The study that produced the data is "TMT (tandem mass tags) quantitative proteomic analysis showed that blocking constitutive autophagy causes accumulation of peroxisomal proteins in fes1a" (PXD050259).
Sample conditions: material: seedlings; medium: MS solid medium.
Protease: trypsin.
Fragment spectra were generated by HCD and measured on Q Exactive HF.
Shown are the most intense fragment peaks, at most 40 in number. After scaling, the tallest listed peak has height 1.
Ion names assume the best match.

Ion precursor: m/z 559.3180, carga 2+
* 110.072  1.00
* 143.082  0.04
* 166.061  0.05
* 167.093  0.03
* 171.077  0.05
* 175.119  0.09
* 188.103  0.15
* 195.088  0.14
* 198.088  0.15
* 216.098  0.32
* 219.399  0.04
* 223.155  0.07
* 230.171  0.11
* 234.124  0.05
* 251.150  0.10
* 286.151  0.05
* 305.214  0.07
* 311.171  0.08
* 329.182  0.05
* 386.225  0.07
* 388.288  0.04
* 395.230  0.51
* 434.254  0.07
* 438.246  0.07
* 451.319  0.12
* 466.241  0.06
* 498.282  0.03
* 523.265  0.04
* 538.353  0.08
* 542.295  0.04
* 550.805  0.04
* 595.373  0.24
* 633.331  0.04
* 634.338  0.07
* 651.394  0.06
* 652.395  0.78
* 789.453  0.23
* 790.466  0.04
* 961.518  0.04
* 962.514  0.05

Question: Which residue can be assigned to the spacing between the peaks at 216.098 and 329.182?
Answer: A difference of 113.084 is observed; it matches leucine or isoleucine (L/I), residue mass 113.084.

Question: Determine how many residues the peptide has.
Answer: It has 8 residues.

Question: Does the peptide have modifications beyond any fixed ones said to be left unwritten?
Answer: Yes: a TMTpro tag on K8.

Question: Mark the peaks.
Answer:
mz,ion
451.319,y1 +K[TMTpro]
538.353,y2 +S
595.373,y3 +G
652.395,y4 +G
789.453,y5 +H
395.230,y5(2+)
216.098,b2 +NT
329.182,b3 +L
466.241,b4 +H
523.265,b5 +G
386.225,y5-H2O(2+)
198.088,b2-H2O
311.171,b3-H2O
188.103,a2
438.246,a4
550.805,p-NH3(2+)
167.093,internal HG-CO
195.088,internal HG
223.155,internal LH-CO
251.150,internal LH
110.072,Imm-H
305.214,intact tag

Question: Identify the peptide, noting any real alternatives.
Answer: NTLHGGSK[TMTpro]
Probability: 0.99

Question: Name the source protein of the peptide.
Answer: Aldose 1-epimerase (T23J7.130, Q9STT3), residues 116 to 123; the same sequence is also encoded elsewhere (other genes: 2).

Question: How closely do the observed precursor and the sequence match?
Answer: We calculate m/z 559.3179, so the error is +0.2 ppm.

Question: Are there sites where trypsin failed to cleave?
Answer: Zero.